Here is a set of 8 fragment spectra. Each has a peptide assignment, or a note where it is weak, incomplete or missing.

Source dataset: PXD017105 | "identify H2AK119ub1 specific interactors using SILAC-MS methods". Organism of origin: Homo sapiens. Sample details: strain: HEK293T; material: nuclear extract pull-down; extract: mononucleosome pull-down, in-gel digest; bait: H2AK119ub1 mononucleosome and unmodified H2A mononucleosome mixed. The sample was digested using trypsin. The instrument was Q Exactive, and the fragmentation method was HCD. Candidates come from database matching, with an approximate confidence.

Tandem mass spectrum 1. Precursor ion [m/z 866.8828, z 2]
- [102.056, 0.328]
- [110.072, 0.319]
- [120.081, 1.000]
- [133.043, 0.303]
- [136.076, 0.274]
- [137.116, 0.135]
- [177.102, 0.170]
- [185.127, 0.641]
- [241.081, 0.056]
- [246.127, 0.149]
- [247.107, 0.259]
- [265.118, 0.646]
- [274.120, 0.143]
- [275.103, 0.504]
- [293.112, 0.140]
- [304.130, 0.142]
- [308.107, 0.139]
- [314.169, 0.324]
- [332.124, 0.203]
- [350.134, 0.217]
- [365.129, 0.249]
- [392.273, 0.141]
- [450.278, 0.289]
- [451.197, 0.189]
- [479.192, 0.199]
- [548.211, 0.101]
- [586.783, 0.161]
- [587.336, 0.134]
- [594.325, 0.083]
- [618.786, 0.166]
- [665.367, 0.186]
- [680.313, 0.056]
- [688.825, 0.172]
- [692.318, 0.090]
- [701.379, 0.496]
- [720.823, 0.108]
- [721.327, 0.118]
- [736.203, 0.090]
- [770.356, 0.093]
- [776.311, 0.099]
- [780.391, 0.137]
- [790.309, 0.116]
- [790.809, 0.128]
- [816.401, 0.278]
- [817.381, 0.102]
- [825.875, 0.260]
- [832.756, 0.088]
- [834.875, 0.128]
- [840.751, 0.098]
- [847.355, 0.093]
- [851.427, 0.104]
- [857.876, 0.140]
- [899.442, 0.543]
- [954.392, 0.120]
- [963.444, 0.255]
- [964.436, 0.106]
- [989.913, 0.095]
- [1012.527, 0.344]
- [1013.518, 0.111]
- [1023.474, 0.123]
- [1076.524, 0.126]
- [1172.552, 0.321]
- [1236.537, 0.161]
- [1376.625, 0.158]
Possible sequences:
- EYGFC(cam)IM(ox)DNHK(+8)ER(+10) (high)
Modifications: carbamidomethylation on C5, oxidation on M7, a heavy SILAC label on K11 and a heavy SILAC label on R13
Calculated monoisotopic mass: 1731.7464 Da
Cleavages seen: 11 of 12
Order not fixed by the main ion series: E1-Y2
What each peak is:
- [102.056, 0.328] a1
- [110.072, 0.319] Imm-H
- [120.081, 1.000] Imm-F
- [133.043, 0.303] Imm-C(cam)
- [136.076, 0.274] Imm-Y
- [137.116, 0.135] none
- [177.102, 0.170] none
- [185.127, 0.641] y1
- [241.081, 0.056] none
- [246.127, 0.149] int. C(cam)I-28
- [247.107, 0.259] none
- [265.118, 0.646] a2
- [274.120, 0.143] int. C(cam)I
- [275.103, 0.504] b2-18
- [293.112, 0.140] b2
- [304.130, 0.142] none
- [308.107, 0.139] int. FC(cam)
- [314.169, 0.324] y2
- [332.124, 0.203] b3-18
- [350.134, 0.217] b3
- [365.129, 0.249] int. GFC(cam)
- [392.273, 0.141] none
- [450.278, 0.289] y3
- [451.197, 0.189] none
- [479.192, 0.199] b4-18
- [548.211, 0.101] none
- [586.783, 0.161] y9-64(2+)
- [587.336, 0.134] y4
- [594.325, 0.083] none
- [618.786, 0.166] y9(2+)
- [665.367, 0.186] none
- [680.313, 0.056] none
- [688.825, 0.172] y11-64(2+)
- [692.318, 0.090] y10(2+)
- [701.379, 0.496] y5
- [720.823, 0.108] y11(2+)
- [721.327, 0.118] y11(2+) 13C
- [736.203, 0.090] none
- [770.356, 0.093] none
- [776.311, 0.099] none
- [780.391, 0.137] none
- [790.309, 0.116] none
- [790.809, 0.128] none
- [816.401, 0.278] y6
- [817.381, 0.102] none
- [825.875, 0.260] none
- [832.756, 0.088] none
- [834.875, 0.128] precursor-64(2+)
- [840.751, 0.098] none
- [847.355, 0.093] none
- [851.427, 0.104] none
- [857.876, 0.140] precursor-18(2+)
- [899.442, 0.543] y7-64
- [954.392, 0.120] none
- [963.444, 0.255] y7
- [964.436, 0.106] none
- [989.913, 0.095] none
- [1012.527, 0.344] y8-64
- [1013.518, 0.111] none
- [1023.474, 0.123] none
- [1076.524, 0.126] y8
- [1172.552, 0.321] y9-64
- [1236.537, 0.161] y9
- [1376.625, 0.158] none

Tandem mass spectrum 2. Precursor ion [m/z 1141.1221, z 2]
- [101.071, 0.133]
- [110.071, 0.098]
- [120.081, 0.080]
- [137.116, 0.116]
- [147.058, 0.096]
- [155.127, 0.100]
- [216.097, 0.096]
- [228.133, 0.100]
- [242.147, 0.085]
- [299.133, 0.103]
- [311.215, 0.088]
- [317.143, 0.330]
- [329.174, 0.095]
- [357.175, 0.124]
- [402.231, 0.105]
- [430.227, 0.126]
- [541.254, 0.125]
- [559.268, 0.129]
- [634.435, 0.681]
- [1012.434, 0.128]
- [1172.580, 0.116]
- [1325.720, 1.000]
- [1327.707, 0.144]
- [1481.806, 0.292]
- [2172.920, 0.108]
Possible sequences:
- TTNIELQGVPNDEVHPLLGVK(+8) (fairly high)
Modifications: a heavy SILAC label on K21
Calculated monoisotopic mass: 2280.2205 Da
Cleavages seen: 8 of 20
Order not fixed by the main ion series: T1-N3, L6-Q7, G8-V9, P10-H15, P16-L18, G19-V20
What each peak is:
- [101.071, 0.133] Imm-Q
- [110.071, 0.098] Imm-H
- [120.081, 0.080] none
- [137.116, 0.116] y1-18
- [147.058, 0.096] none
- [155.127, 0.100] y1
- [216.097, 0.096] int. TN
- [228.133, 0.100] int. NI
- [242.147, 0.085] int. LQ
- [299.133, 0.103] b3-18
- [311.215, 0.088] y3
- [317.143, 0.330] b3
- [329.174, 0.095] none
- [357.175, 0.124] int. NIE
- [402.231, 0.105] a4
- [430.227, 0.126] b4
- [541.254, 0.125] b5-18
- [559.268, 0.129] b5
- [634.435, 0.681] y6
- [1012.434, 0.128] none
- [1172.580, 0.116] none
- [1325.720, 1.000] y12
- [1327.707, 0.144] none
- [1481.806, 0.292] y14
- [2172.920, 0.108] none

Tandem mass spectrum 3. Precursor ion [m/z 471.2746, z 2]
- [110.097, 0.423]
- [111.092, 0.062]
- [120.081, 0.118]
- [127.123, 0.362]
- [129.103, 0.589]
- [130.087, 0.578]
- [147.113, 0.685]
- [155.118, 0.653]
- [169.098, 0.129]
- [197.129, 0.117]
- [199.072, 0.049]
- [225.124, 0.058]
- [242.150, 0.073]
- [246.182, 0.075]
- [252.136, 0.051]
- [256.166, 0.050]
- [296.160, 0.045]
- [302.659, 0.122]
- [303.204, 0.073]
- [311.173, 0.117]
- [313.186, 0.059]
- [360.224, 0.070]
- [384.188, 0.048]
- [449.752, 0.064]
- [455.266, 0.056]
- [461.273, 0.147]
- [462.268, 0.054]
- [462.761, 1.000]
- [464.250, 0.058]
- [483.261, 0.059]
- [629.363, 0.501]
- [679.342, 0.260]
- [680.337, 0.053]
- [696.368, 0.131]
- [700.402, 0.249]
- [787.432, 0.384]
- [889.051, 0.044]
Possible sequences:
- (+26)-KSAPATGGVK (fairly high)
Modifications: an acetaldehyde adduct on the N-terminus
Calculated monoisotopic mass: 940.5342 Da
Cleavages seen: 8 of 9
Order not fixed by the main ion series: P4-A5
What each peak is:
- [110.097, 0.423] none
- [111.092, 0.062] none
- [120.081, 0.118] none
- [127.123, 0.362] a1
- [129.103, 0.589] y1-18
- [130.087, 0.578] y1-17
- [147.113, 0.685] y1
- [155.118, 0.653] b1
- [169.098, 0.129] int. AP
- [197.129, 0.117] none
- [199.072, 0.049] none
- [225.124, 0.058] b2-17
- [242.150, 0.073] b2
- [246.182, 0.075] y2
- [252.136, 0.051] none
- [256.166, 0.050] none
- [296.160, 0.045] b3-17
- [302.659, 0.122] none
- [303.204, 0.073] y3
- [311.173, 0.117] b7-18(2+)
- [313.186, 0.059] b3
- [360.224, 0.070] y4
- [384.188, 0.048] int. PATGG
- [449.752, 0.064] none
- [455.266, 0.056] none
- [461.273, 0.147] y5
- [462.268, 0.054] precursor-18(2+)
- [462.761, 1.000] precursor-17(2+)
- [464.250, 0.058] b5-17
- [483.261, 0.059] none
- [629.363, 0.501] y7
- [679.342, 0.260] b8-17
- [680.337, 0.053] none
- [696.368, 0.131] b8
- [700.402, 0.249] y8
- [787.432, 0.384] y9
- [889.051, 0.044] none

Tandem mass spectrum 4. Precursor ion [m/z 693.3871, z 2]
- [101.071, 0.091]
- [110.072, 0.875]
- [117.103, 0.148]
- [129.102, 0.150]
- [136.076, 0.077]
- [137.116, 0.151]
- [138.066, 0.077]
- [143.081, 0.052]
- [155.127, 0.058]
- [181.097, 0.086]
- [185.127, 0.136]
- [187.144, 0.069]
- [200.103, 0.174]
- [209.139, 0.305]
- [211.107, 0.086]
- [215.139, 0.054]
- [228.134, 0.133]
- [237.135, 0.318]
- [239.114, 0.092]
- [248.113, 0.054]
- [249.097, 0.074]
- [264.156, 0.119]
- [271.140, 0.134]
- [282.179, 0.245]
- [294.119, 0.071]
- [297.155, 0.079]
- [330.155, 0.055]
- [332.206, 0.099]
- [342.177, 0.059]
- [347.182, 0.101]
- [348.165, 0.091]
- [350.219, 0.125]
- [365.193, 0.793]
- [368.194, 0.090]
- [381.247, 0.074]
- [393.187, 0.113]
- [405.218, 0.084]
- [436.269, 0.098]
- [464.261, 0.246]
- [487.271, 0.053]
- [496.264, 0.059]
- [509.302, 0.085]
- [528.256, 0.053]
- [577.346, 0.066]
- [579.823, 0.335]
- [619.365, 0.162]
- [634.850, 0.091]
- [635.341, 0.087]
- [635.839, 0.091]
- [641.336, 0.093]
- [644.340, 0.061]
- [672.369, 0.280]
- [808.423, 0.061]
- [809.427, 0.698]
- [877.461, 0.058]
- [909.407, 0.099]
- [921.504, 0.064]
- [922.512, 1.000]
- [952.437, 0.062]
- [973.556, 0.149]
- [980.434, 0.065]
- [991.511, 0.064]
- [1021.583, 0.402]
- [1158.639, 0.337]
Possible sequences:
- VQHVIHYQVPR(+10) (high)
Modifications: a heavy SILAC label on R11
Calculated monoisotopic mass: 1384.7603 Da
Cleavages seen: 9 of 10
Order not fixed by the main ion series: V1-Q2
What each peak is:
- [101.071, 0.091] Imm-Q
- [110.072, 0.875] Imm-H
- [117.103, 0.148] none
- [129.102, 0.150] none
- [136.076, 0.077] Imm-Y
- [137.116, 0.151] none
- [138.066, 0.077] none
- [143.081, 0.052] none
- [155.127, 0.058] none
- [181.097, 0.086] none
- [185.127, 0.136] y1
- [187.144, 0.069] none
- [200.103, 0.174] none
- [209.139, 0.305] int. HV-28
- [211.107, 0.086] b2-17
- [215.139, 0.054] none
- [228.134, 0.133] b2
- [237.135, 0.318] int. HV
- [239.114, 0.092] none
- [248.113, 0.054] none
- [249.097, 0.074] none
- [264.156, 0.119] none
- [271.140, 0.134] none
- [282.179, 0.245] y2
- [294.119, 0.071] none
- [297.155, 0.079] none
- [330.155, 0.055] none
- [332.206, 0.099] none
- [342.177, 0.059] none
- [347.182, 0.101] b3-18
- [348.165, 0.091] b3-17
- [350.219, 0.125] int. HVI
- [365.193, 0.793] b3
- [368.194, 0.090] none
- [381.247, 0.074] y3
- [393.187, 0.113] none
- [405.218, 0.084] y6(2+)
- [436.269, 0.098] a4
- [464.261, 0.246] b4
- [487.271, 0.053] none
- [496.264, 0.059] none
- [509.302, 0.085] y4
- [528.256, 0.053] int. HYQV
- [577.346, 0.066] b5
- [579.823, 0.335] y9(2+)
- [619.365, 0.162] none
- [634.850, 0.091] none
- [635.341, 0.087] y10-17(2+)
- [635.839, 0.091] y10-17(2+) 13C
- [641.336, 0.093] none
- [644.340, 0.061] none
- [672.369, 0.280] y5
- [808.423, 0.061] none
- [809.427, 0.698] y6
- [877.461, 0.058] b7
- [909.407, 0.099] none
- [921.504, 0.064] none
- [922.512, 1.000] y7
- [952.437, 0.062] none
- [973.556, 0.149] none
- [980.434, 0.065] none
- [991.511, 0.064] none
- [1021.583, 0.402] y8
- [1158.639, 0.337] y9

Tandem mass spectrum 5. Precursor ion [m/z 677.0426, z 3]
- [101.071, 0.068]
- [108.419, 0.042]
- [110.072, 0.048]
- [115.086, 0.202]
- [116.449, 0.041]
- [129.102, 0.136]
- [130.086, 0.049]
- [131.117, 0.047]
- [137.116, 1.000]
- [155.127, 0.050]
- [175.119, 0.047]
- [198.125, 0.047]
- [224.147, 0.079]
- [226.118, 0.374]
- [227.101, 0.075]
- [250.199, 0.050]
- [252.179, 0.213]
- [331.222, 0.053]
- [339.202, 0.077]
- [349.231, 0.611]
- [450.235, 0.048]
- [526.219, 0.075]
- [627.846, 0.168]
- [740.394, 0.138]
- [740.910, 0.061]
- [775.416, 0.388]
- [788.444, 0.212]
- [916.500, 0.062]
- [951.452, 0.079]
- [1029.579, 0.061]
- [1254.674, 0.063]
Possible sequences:
- LK(+8)GQDPGAPQLQSESK(+8)PPK(+8) (fairly high)
Modifications: a heavy SILAC label on K2, a heavy SILAC label on K16 and a heavy SILAC label on K19
Calculated monoisotopic mass: 2028.1066 Da
Cleavages seen: 8 of 18
Order not fixed by the main ion series: L1-K2, G3-A8, P9-Q10, S13-K16
What each peak is:
- [101.071, 0.068] Imm-Q
- [108.419, 0.042] none
- [110.072, 0.048] none
- [115.086, 0.202] none
- [116.449, 0.041] none
- [129.102, 0.136] none
- [130.086, 0.049] none
- [131.117, 0.047] none
- [137.116, 1.000] y1-18
- [155.127, 0.050] y1
- [175.119, 0.047] y3(2+)
- [198.125, 0.047] none
- [224.147, 0.079] int. SK(+8)
- [226.118, 0.374] int. PQ
- [227.101, 0.075] none
- [250.199, 0.050] b2
- [252.179, 0.213] y2
- [331.222, 0.053] y3-18
- [339.202, 0.077] int. PQL
- [349.231, 0.611] y3
- [450.235, 0.048] y8-17(2+)
- [526.219, 0.075] none
- [627.846, 0.168] y11(2+)
- [740.394, 0.138] none
- [740.910, 0.061] none
- [775.416, 0.388] b8
- [788.444, 0.212] y7
- [916.500, 0.062] y8
- [951.452, 0.079] none
- [1029.579, 0.061] y9
- [1254.674, 0.063] none

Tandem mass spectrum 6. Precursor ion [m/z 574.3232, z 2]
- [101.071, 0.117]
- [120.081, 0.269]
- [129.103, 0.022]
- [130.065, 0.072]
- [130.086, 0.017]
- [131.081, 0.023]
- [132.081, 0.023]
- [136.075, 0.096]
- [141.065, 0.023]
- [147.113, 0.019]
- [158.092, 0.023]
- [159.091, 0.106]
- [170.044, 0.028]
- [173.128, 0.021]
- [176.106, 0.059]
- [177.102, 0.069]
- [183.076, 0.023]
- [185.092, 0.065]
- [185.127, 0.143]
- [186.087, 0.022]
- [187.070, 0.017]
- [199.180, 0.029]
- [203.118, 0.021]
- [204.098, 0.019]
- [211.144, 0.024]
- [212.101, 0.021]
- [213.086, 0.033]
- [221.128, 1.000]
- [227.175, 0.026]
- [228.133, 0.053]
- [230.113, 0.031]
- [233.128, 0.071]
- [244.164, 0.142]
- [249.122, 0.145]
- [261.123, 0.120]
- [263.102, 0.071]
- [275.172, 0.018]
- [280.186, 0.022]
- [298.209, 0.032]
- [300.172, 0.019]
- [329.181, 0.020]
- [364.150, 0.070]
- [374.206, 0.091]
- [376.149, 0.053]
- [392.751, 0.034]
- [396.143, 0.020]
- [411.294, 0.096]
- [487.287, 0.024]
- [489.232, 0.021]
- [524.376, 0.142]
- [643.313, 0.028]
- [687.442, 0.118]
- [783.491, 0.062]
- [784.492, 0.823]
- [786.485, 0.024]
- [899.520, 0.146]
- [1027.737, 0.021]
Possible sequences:
- TFDPYIIIR(+10) (high)
Modifications: a heavy SILAC label on R9
Calculated monoisotopic mass: 1146.6313 Da
Cleavages seen: 7 of 8
Order not fixed by the main ion series: T1-F2
What each peak is:
- [101.071, 0.117] none
- [120.081, 0.269] Imm-F
- [129.103, 0.022] none
- [130.065, 0.072] none
- [130.086, 0.017] none
- [131.081, 0.023] none
- [132.081, 0.023] none
- [136.075, 0.096] Imm-Y
- [141.065, 0.023] none
- [147.113, 0.019] none
- [158.092, 0.023] none
- [159.091, 0.106] none
- [170.044, 0.028] none
- [173.128, 0.021] none
- [176.106, 0.059] none
- [177.102, 0.069] none
- [183.076, 0.023] none
- [185.092, 0.065] int. DP-28
- [185.127, 0.143] y1
- [186.087, 0.022] none
- [187.070, 0.017] none
- [199.180, 0.029] int. II-28
- [203.118, 0.021] none
- [204.098, 0.019] none
- [211.144, 0.024] none
- [212.101, 0.021] none
- [213.086, 0.033] int. DP
- [221.128, 1.000] a2
- [227.175, 0.026] int. II
- [228.133, 0.053] none
- [230.113, 0.031] none
- [233.128, 0.071] int. PY-28
- [244.164, 0.142] none
- [249.122, 0.145] b2
- [261.123, 0.120] int. PY
- [263.102, 0.071] int. FD
- [275.172, 0.018] none
- [280.186, 0.022] none
- [298.209, 0.032] y2
- [300.172, 0.019] none
- [329.181, 0.020] none
- [364.150, 0.070] b3
- [374.206, 0.091] int. PYI
- [376.149, 0.053] int. DPY
- [392.751, 0.034] y6(2+)
- [396.143, 0.020] none
- [411.294, 0.096] y3
- [487.287, 0.024] int. PYII
- [489.232, 0.021] int. DPYI
- [524.376, 0.142] y4
- [643.313, 0.028] none
- [687.442, 0.118] y5
- [783.491, 0.062] none
- [784.492, 0.823] y6
- [786.485, 0.024] none
- [899.520, 0.146] y7
- [1027.737, 0.021] none

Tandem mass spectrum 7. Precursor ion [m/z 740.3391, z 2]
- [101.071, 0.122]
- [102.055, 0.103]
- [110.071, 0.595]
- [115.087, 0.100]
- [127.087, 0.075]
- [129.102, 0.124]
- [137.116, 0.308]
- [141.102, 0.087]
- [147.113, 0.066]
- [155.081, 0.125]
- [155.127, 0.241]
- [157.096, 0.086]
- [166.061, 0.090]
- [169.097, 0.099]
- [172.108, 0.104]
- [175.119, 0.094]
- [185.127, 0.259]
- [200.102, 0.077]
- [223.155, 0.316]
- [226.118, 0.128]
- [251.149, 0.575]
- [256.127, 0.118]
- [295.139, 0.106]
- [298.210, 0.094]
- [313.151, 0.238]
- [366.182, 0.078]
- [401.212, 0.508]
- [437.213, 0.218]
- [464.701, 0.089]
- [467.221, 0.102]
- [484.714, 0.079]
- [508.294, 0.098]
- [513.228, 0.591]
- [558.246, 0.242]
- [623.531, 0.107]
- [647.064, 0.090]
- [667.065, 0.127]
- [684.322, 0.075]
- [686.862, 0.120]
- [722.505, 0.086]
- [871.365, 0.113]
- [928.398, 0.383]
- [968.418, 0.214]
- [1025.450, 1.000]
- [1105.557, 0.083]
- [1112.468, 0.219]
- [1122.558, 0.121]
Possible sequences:
- AAGPASPPEED(cam)PER (very low)
- AAGPASPPE(cam)EDPER (very low)
- AAGPASPPEE(cam)DPER (very low)
Same sequence; the site is what is uncertain.
What each peak is, taking the likeliest candidate:
- [101.071, 0.122] none
- [102.055, 0.103] Imm-E
- [110.071, 0.595] none
- [115.087, 0.100] a2
- [127.087, 0.075] none
- [129.102, 0.124] none
- [137.116, 0.308] none
- [141.102, 0.087] none
- [147.113, 0.066] none
- [155.081, 0.125] none
- [155.127, 0.241] none
- [157.096, 0.086] none
- [166.061, 0.090] none
- [169.097, 0.099] none
- [172.108, 0.104] a3
- [175.119, 0.094] y1
- [185.127, 0.259] none
- [200.102, 0.077] b3
- [223.155, 0.316] none
- [226.118, 0.128] int. AGP
- [251.149, 0.575] none
- [256.127, 0.118] int. PAS
- [295.139, 0.106] none
- [298.210, 0.094] none
- [313.151, 0.238] int. GPAS
- [366.182, 0.078] none
- [401.212, 0.508] y3
- [437.213, 0.218] b6-18
- [464.701, 0.089] y7(2+)
- [467.221, 0.102] none
- [484.714, 0.079] none
- [508.294, 0.098] none
- [513.228, 0.591] y8(2+)
- [558.246, 0.242] none
- [623.531, 0.107] none
- [647.064, 0.090] none
- [667.065, 0.127] none
- [684.322, 0.075] none
- [686.862, 0.120] none
- [722.505, 0.086] none
- [871.365, 0.113] none
- [928.398, 0.383] y7
- [968.418, 0.214] none
- [1025.450, 1.000] y8
- [1105.557, 0.083] none
- [1112.468, 0.219] y9
- [1122.558, 0.121] none

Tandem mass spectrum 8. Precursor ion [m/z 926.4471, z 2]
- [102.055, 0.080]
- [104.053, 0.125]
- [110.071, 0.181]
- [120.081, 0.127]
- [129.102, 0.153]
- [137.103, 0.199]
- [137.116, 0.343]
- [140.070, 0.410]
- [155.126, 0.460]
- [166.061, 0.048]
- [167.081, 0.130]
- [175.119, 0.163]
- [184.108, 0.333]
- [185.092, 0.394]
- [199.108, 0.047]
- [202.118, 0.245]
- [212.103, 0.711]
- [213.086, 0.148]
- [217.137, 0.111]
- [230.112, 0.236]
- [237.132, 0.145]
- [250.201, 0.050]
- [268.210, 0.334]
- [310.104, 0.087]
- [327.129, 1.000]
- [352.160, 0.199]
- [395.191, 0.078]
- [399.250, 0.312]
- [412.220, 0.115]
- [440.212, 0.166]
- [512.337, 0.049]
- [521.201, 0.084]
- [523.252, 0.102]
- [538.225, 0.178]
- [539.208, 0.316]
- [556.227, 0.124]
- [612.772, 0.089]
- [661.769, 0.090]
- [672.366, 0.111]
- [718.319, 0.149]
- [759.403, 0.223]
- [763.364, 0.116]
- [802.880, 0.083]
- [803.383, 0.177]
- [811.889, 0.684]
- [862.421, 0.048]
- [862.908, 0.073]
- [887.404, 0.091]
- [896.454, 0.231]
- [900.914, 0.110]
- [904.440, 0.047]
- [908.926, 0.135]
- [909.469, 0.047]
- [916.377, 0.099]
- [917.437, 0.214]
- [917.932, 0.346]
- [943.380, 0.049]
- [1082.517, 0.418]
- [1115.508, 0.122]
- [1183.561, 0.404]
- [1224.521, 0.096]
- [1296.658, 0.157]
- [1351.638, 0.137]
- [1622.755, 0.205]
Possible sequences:
- QTPNDLTGEHSC(cam)IMLK(+8) (high)
Modifications: carbamidomethylation on C12 and a heavy SILAC label on K16
Calculated monoisotopic mass: 1850.8746 Da
Cleavages seen: 13 of 15
Order not fixed by the main ion series: N4-D5, G8-E9
What each peak is:
- [102.055, 0.080] Imm-E
- [104.053, 0.125] Imm-M
- [110.071, 0.181] Imm-H
- [120.081, 0.127] none
- [129.102, 0.153] none
- [137.103, 0.199] none
- [137.116, 0.343] y1-18
- [140.070, 0.410] none
- [155.126, 0.460] y1
- [166.061, 0.048] none
- [167.081, 0.130] none
- [175.119, 0.163] none
- [184.108, 0.333] none
- [185.092, 0.394] none
- [199.108, 0.047] int. TP
- [202.118, 0.245] a2
- [212.103, 0.711] b2-18
- [213.086, 0.148] b2-17
- [217.137, 0.111] none
- [230.112, 0.236] b2
- [237.132, 0.145] none
- [250.201, 0.050] y2-18
- [268.210, 0.334] y2
- [310.104, 0.087] none
- [327.129, 1.000] int. PND
- [352.160, 0.199] none
- [395.191, 0.078] none
- [399.250, 0.312] y3
- [412.220, 0.115] none
- [440.212, 0.166] int. PNDL
- [512.337, 0.049] y4
- [521.201, 0.084] none
- [523.252, 0.102] none
- [538.225, 0.178] b5-18
- [539.208, 0.316] b5-17
- [556.227, 0.124] b5
- [612.772, 0.089] none
- [661.769, 0.090] b12-18(2+)
- [672.366, 0.111] y5
- [718.319, 0.149] b13-18(2+)
- [759.403, 0.223] y6
- [763.364, 0.116] y13(2+)
- [802.880, 0.083] y14-18(2+)
- [803.383, 0.177] y14-17(2+)
- [811.889, 0.684] y14(2+)
- [862.421, 0.048] y15(2+)
- [862.908, 0.073] none
- [887.404, 0.091] none
- [896.454, 0.231] y7
- [900.914, 0.110] none
- [904.440, 0.047] none
- [908.926, 0.135] none
- [909.469, 0.047] none
- [916.377, 0.099] none
- [917.437, 0.214] precursor-18(2+)
- [917.932, 0.346] precursor-17(2+)
- [943.380, 0.049] none
- [1082.517, 0.418] y9
- [1115.508, 0.122] none
- [1183.561, 0.404] y10
- [1224.521, 0.096] none
- [1296.658, 0.157] y11
- [1351.638, 0.137] none
- [1622.755, 0.205] y14